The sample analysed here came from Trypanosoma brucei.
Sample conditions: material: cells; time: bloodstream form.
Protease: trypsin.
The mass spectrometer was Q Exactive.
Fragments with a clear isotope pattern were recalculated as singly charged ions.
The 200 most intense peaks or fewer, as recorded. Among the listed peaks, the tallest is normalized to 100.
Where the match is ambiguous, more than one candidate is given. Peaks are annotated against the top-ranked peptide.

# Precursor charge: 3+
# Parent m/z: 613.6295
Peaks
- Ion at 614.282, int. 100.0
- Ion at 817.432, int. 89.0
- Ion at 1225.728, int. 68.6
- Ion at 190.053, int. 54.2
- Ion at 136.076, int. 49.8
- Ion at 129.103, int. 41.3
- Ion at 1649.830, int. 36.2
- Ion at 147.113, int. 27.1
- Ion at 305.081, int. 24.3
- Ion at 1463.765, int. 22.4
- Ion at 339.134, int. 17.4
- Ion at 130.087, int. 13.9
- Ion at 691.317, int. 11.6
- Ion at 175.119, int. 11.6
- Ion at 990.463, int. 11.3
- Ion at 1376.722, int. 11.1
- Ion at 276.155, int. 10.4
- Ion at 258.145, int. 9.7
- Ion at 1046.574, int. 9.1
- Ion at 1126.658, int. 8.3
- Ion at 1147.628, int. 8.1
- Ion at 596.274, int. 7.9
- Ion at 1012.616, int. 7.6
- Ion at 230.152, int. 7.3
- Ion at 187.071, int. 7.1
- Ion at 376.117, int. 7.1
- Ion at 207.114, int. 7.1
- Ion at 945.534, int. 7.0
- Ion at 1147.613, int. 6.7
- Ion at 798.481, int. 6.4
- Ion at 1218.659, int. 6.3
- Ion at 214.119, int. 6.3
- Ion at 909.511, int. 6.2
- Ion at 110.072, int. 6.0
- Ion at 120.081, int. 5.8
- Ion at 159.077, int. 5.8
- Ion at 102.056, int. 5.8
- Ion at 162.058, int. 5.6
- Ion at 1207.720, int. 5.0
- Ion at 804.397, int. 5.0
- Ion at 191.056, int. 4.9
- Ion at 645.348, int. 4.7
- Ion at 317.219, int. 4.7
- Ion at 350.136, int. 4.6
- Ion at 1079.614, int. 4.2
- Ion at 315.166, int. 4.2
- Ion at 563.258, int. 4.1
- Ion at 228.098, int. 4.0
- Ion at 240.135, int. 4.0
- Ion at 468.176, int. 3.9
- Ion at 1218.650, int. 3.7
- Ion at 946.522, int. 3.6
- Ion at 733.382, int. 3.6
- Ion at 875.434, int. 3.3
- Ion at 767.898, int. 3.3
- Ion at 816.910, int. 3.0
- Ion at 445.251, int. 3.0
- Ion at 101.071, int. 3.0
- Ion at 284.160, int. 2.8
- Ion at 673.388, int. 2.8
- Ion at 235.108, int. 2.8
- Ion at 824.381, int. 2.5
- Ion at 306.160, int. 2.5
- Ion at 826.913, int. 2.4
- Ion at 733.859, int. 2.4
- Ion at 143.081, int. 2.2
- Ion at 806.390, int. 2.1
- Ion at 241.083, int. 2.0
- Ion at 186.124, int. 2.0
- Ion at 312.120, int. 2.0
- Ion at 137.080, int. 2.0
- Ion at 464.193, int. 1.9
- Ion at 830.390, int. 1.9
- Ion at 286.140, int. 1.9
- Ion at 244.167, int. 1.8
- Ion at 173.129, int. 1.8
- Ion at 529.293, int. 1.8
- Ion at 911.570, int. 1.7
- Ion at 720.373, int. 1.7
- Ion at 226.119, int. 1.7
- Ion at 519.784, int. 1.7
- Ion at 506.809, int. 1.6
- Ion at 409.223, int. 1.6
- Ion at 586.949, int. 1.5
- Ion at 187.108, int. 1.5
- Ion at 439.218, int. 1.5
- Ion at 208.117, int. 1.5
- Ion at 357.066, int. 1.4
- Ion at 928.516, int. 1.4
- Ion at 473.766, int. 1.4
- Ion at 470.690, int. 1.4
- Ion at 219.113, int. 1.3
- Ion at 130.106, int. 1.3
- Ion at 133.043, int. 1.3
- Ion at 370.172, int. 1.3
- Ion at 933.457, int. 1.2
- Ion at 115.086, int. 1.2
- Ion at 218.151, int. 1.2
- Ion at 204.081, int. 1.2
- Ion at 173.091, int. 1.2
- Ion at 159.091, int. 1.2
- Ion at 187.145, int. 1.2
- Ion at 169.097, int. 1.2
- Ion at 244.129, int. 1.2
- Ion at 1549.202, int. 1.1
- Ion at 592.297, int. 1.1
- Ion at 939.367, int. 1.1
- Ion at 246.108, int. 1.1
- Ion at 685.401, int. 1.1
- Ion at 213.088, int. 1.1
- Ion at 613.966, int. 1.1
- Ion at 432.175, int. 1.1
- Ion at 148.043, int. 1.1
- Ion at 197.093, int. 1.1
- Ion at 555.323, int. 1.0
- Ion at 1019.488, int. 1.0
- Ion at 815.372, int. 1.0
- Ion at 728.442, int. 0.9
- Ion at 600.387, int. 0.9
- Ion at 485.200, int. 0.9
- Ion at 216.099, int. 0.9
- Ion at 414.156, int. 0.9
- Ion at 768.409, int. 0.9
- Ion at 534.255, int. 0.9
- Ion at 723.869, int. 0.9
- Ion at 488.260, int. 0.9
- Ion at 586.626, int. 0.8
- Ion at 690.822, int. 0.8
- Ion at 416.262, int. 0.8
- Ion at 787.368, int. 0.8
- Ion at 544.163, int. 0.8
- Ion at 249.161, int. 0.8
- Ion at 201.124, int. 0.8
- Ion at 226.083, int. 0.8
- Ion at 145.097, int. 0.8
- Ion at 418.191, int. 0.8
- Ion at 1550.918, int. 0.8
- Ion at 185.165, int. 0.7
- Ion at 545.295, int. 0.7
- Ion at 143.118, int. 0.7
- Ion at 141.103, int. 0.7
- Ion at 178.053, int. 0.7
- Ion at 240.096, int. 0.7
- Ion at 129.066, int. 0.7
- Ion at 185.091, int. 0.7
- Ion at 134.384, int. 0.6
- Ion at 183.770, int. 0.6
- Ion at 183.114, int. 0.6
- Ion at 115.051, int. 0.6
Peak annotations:
  175.12 y1 +R
  445.25 y4 +GNV
  720.37 y6 +FQ
  817.43 y7 +P
  409.22 y7++
  945.53 y8 +K
  1046.57 y9 +T
  1147.63 y10 +T
  1218.66 y11 +A
  645.35 y12++ +A
  1376.72 y13 +S
  1463.77 y14 +S
  767.90 y15++ +A
  1649.83 y16 +D
  190.05 b1 +[Acetyl]-M[Oxidation]
  305.08 b2 +D
  376.12 b3 +A
  928.52 y8-NH3
  723.87 y14-NH3++
  816.91 y16-NH3++
  241.08 b2-CH4SO
  312.12 b3-CH4SO
  824.38 b16-NH3++
  162.06 a1
  592.30 p-CH4SO+++
  226.12 internal AAT-H2O
  228.10 internal ASS-H2O
  244.13 internal AAT
  246.11 internal ASS
  101.07 imm Q
  120.08 imm F
  191.06 b1 13C
ID: [Acetyl]-M[Oxidation]DASSAATTKPFQGNVR
Assignment confidence: secure
Calculated monoisotopic mass: 1837.8629 Da; Precursor mass error: +2.1 ppm; Explained intensity: 36%; Backbone bonds with an ion: 13 of 16; Organism: Trypanosoma brucei; Order taken from the database: F12-Q13, G14-V16